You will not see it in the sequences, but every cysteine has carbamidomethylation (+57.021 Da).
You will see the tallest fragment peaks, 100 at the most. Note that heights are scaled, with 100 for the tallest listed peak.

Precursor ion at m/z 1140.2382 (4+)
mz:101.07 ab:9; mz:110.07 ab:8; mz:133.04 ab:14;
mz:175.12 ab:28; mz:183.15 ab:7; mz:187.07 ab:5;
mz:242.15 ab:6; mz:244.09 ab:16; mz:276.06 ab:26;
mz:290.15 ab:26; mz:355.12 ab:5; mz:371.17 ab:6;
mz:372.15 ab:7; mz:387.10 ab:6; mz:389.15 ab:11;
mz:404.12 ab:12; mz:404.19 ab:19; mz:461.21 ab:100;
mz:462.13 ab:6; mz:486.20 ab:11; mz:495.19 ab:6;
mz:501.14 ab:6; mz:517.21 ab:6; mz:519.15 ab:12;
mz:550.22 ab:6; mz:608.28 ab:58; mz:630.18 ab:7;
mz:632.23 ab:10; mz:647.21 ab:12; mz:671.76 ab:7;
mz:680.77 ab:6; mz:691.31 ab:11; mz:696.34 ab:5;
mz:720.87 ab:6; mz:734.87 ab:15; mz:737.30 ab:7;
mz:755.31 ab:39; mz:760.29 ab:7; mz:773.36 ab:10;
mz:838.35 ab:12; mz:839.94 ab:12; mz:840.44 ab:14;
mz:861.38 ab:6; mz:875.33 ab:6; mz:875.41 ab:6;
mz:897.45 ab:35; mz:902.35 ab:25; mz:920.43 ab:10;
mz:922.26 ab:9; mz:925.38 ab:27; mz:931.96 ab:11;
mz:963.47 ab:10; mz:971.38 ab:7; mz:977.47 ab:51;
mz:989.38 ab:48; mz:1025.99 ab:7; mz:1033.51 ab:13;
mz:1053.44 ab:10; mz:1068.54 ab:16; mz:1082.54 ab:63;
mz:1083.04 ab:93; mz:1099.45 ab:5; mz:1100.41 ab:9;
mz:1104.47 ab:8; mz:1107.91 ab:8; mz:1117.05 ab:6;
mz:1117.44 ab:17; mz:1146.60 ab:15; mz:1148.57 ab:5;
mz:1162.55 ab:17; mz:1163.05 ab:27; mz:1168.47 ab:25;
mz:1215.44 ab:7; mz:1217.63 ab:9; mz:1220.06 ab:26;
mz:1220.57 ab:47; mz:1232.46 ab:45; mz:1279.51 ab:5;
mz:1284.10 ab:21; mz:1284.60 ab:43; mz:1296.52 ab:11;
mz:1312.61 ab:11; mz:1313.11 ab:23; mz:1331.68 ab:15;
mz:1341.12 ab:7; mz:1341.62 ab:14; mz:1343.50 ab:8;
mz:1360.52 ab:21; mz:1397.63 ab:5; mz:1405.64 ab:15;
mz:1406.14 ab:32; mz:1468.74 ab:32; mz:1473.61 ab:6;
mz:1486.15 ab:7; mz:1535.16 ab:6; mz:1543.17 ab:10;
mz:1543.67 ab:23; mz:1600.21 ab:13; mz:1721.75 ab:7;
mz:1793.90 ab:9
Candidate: AREGVMEFLLANHPLDCPICDQGGECDLQDQSM[+15.9949]M[+15.9949]FGNDR (0.99)
Calculated monoisotopic mass: 4556.9222 Da; Share of listed intensity explained: 87%; Cleavages seen: 30 of 38; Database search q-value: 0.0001; Species: Homo sapiens; Order not fixed by the main ion series: A1-E7, P14-L15, C26-D27
Ion assignments: 101.07 (immonium Q), 110.07 (immonium H), 133.04 (immonium C(cam)), 175.12 (y1), 187.07 (internal EG), 242.15 (internal LQ), 244.09 (internal DQ), 276.06 (internal DC), 290.15 (y2), 371.17 (internal CPI), 372.15 (internal QDQ), 389.15 (internal LDC), 404.12 (internal CDQ), 404.19 (y3), 461.21 (y4), 462.13 (internal GECD), 486.20 (internal PLDC), 495.19 (y8^2), 517.21 (internal ICDQ), 550.22 (y9-H2O^2), 608.28 (y5), 671.76 (y11-H2O^2), 680.77 (y11^2), 691.31 (y6-CH4SO), 696.34 (internal PLDCPI), 734.87 (b13^2), 737.30 (y12^2), 755.31 (y6), 773.36 (b7), 838.35 (y7-CH4SO), 839.94 (b15^2), 840.44 (b15^2+i), 875.41 (b23^3), 897.45 (b16^2), 902.35 (y7), 920.43 (b8), 925.38 (y8-CH4SO), 977.47 (b17^2), 989.38 (y8), 1025.99 (b18^2), 1033.51 (b9), 1053.44 (y9-CH4SO), 1082.54 (b19^2), 1083.04 (b19^2+i), 1100.41 (y9-NH3), 1117.44 (y9), 1146.60 (b10), 1162.55 (b20^2), 1163.05 (b20^2+i), 1168.47 (y10-CH4SO), 1215.44 (y10-NH3), 1217.63 (b11), 1220.06 (b21^2), 1220.57 (b21^2+i), 1232.46 (y10), 1284.10 (b22^2), 1284.60 (b22^2+i), 1296.52 (y11-CH4SO), 1312.61 (b23^2), 1313.11 (b23^2+i), 1331.68 (b12), 1341.12 (b24^2), 1341.62 (b24^2+i), 1343.50 (y11-NH3), 1360.52 (y11), 1405.64 (b25^2), 1406.14 (b25^2+i), 1468.74 (b13), 1473.61 (y12), 1543.17 (b27^2), 1543.67 (b27^2+i), 1793.90 (b16)

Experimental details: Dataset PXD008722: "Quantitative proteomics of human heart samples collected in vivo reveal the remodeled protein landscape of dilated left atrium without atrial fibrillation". Sample source (organism): Homo sapiens. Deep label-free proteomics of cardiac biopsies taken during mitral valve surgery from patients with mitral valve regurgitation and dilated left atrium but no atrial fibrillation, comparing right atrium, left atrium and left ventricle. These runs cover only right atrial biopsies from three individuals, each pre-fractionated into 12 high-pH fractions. Sample details: material: right atrium biopsy; clinical group: mitral valve regurgitation; fraction: 8. Protease: trypsin. Acquisition: HCD on Q Exactive.